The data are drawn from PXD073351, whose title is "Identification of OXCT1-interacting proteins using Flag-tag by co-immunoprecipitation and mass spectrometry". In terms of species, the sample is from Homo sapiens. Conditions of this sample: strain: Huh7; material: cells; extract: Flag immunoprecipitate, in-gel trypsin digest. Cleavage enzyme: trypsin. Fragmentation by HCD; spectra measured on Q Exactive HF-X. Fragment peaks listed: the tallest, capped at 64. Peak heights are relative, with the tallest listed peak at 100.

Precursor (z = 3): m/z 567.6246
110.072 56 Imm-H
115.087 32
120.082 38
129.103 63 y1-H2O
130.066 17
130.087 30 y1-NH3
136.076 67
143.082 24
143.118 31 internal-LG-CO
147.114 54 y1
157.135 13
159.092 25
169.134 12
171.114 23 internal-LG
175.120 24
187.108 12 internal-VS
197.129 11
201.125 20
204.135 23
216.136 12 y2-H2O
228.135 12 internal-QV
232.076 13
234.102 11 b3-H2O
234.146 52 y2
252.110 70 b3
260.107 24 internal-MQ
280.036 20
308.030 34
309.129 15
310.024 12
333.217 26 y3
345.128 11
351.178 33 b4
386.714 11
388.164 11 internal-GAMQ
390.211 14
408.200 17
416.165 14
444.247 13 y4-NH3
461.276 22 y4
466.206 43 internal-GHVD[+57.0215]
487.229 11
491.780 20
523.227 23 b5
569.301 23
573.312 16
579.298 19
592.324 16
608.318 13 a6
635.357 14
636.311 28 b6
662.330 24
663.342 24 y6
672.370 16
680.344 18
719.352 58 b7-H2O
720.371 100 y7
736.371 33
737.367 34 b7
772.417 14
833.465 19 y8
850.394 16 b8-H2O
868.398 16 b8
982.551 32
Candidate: GGHVD[+57.0215]LTMLGAMQVSK
Confidence in the match: doubtful
Close rivals: GGHVDLTM[+57.0215]LGAMQVSK - doubtful; [+57.0215]-GGHVDLTMLGAMQVSK - doubtful; GGH[+57.0215]VDLTMLGAMQVSK - doubtful
The peaks do not settle the modification site.